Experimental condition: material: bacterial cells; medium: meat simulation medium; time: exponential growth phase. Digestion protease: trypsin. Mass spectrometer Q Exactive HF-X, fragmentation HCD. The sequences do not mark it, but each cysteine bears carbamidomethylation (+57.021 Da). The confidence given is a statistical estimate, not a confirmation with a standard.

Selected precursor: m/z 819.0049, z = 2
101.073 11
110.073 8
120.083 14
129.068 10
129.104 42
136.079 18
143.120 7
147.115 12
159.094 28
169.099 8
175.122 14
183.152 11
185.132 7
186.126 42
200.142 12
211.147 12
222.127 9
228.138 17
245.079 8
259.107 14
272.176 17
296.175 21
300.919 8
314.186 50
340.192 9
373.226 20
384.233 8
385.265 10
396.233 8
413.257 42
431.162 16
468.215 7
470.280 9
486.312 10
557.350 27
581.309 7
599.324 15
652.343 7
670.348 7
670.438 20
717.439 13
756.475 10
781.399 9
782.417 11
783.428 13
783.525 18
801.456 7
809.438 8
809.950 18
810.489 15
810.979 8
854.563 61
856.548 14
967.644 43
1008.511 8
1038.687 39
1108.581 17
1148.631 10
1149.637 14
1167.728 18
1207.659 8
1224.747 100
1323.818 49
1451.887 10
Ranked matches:
1. GKQVGEAIAILALTPR (near certain)
PTMs: none | Formula: C73H129N21O21 | Calculated mass: 1635.9672 Da | Precursor mass error: +17.1 ppm | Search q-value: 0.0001 | From protein: Large ribosomal subunit protein uL22 (rplV, A0A1D2LCI4) | Stretches of unproven order: G1-K2
Marked peaks:
y1+: 175.122
y2+: 272.176
y3+: 373.226
y4+: 486.312
y5+: 557.350
y6+: 670.438
y7+: 783.525
y8+: 854.563
y9+: 967.644
y10+: 1038.687
y11+: 1167.728
y12+: 1224.747
y13+: 1323.818
y14+: 1451.887
b2+: 186.126
b3+: 314.186
b4+: 413.257
b5+: 470.280
b6+: 599.324
y14-H2O++: 717.439
b2-NH3+: 169.099
b3-H2O+: 296.175
b4-NH3+: 396.233
b6-H2O+: 581.309
b7-H2O+: 652.343
a4+: 385.265
precursor-NH3++: 810.489
internal-AI: 185.132
internal-QV-CO: 200.142
internal-QV: 228.138
imm Q: 101.073